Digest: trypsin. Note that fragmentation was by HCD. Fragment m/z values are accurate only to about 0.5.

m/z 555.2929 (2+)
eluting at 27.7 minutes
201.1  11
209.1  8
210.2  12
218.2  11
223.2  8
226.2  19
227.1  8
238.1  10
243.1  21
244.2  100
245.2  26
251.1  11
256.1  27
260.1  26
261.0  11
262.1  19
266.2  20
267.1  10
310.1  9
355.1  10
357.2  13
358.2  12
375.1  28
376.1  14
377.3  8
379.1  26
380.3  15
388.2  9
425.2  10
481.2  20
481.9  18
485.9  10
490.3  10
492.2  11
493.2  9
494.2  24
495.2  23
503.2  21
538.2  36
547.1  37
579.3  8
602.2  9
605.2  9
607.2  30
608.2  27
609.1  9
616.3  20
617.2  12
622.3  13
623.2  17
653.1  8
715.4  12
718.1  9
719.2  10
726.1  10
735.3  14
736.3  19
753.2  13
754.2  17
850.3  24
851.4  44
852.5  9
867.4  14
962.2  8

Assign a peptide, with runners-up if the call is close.
#1 MQDLGAHIPK (confidence 99%)

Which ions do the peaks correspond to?
y2-H2O+ 226.2
b2-NH3+ 243.1
y2+ 244.2
b2+ 260.1
y3+ or b3-H2O+ 357.2
b3+ 375.1
y4+ 494.2
b6+ 616.3
y6+ 622.3
b7-NH3+ 736.3
y8+ 850.3